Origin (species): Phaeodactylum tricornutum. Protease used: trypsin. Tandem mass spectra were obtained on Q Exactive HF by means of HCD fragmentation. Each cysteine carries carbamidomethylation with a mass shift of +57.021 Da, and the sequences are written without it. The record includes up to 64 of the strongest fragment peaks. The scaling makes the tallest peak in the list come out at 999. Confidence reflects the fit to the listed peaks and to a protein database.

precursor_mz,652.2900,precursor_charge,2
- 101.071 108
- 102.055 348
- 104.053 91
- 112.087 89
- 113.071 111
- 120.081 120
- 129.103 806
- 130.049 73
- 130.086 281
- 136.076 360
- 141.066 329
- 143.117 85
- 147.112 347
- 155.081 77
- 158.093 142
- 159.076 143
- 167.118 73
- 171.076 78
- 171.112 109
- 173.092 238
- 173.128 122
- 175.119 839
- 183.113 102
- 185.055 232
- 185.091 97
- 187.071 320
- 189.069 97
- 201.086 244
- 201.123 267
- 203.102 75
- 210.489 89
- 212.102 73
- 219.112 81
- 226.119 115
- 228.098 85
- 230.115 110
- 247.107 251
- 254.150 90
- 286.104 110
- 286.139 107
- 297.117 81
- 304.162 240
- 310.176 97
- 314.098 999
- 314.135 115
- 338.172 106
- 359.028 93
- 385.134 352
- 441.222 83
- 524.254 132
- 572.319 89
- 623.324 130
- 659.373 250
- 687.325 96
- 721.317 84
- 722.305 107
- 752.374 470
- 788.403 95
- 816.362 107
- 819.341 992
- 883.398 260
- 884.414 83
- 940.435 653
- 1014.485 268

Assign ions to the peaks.
y1 +R (175.119), y2 +E (304.162), y3 +H (441.222), y5 +VM[+15.9949] (687.325), y6 +E (816.362), b2 +AD (187.071), y1-NH3 (158.093), y5-CH4SO (623.324), y6-CH4SO (752.374), y8-CH4SO (940.435), a2 (159.076), E immonium (102.055), M immonium (104.053), R-NH3 immonium (112.087)

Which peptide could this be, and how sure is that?
ADLGMEVM[+15.9949]HER (0.98)

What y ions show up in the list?
y1, y2, y3, y5 and y6.